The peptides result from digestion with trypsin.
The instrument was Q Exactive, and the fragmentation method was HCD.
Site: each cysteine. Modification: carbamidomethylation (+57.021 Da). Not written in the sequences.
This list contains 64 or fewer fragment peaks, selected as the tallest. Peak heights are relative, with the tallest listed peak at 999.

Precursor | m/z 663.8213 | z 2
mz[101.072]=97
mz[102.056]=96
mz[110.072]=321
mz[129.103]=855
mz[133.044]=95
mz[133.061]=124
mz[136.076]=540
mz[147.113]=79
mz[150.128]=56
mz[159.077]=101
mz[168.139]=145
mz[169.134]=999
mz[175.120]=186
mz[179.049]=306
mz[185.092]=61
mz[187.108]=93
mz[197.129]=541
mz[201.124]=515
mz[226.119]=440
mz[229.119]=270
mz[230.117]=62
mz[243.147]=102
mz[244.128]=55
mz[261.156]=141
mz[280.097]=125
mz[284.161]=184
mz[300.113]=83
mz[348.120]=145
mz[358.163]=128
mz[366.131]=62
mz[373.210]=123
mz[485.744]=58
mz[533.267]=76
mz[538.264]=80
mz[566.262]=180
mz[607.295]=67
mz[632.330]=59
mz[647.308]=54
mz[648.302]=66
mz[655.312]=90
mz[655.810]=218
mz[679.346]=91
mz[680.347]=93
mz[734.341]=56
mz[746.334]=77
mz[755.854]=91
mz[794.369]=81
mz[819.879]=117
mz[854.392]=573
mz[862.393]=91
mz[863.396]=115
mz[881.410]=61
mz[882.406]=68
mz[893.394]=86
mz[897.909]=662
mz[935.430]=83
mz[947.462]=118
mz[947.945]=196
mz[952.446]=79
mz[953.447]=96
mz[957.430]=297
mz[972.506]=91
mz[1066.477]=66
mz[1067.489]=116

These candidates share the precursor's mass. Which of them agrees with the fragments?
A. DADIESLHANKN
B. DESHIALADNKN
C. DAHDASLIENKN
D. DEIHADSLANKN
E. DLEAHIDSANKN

Candidate E: DLEAHIDSANKN. Matches among the b and y ions: 5 for A, 4 for B, 4 for C, 7 for D and 12 for E.

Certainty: confident
Labelled peaks:
m/z 102.056: Imm-E
m/z 110.072: Imm-H
m/z 133.061: y(1)
m/z 201.124: a(2)
m/z 229.119: b(2)
m/z 243.147: y(2)-H2O
m/z 244.128: y(2)-NH3
m/z 261.156: y(2)
m/z 358.163: b(3)
m/z 533.267: y(5)
m/z 538.264: a(5)
m/z 566.262: b(5)
m/z 648.302: y(6)
m/z 655.312: precursor-NH3^2
m/z 679.346: b(6)
m/z 794.369: b(7)
m/z 863.396: b(8)-H2O
m/z 881.410: b(8)
m/z 882.406: b(8) isotope
m/z 952.446: b(9)
m/z 1066.477: b(10)